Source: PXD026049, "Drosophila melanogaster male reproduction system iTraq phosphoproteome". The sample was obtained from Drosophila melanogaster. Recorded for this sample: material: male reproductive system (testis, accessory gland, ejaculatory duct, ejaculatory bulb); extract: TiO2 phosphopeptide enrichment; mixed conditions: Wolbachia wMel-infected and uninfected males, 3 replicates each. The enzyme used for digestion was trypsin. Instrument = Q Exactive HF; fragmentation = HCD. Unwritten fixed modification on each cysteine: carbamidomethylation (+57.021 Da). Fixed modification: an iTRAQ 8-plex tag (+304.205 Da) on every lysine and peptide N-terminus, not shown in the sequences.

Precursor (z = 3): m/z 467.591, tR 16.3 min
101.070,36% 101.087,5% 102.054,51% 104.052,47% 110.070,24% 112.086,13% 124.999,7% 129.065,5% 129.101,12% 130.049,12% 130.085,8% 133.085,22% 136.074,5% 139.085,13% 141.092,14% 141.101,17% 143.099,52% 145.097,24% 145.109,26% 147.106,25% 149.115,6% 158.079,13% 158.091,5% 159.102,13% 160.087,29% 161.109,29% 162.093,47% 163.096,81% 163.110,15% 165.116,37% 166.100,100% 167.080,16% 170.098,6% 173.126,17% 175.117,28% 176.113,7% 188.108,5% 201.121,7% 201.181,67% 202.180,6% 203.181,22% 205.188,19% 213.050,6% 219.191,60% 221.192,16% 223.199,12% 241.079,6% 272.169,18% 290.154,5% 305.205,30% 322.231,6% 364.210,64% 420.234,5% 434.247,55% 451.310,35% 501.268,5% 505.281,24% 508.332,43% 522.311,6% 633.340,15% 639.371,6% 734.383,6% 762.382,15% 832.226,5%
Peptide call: EAQEMGK
Confidence: probable
Elemental formula: C45[13C]14H101N15[15N]2O19S; Calculated monoisotopic mass: 1399.7591 Da; Explained intensity: 23%; Bond coverage: 6 of 6; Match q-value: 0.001; Residues whose order the peaks leave open: none
Peak annotations:
101.07 immonium Q
102.05 immonium E
104.05 immonium M
434.25 b(1)
451.31 y(1)
505.28 b(2)
508.33 y(2)
633.34 b(3)
639.37 y(3)
734.38 a(4)
762.38 b(4)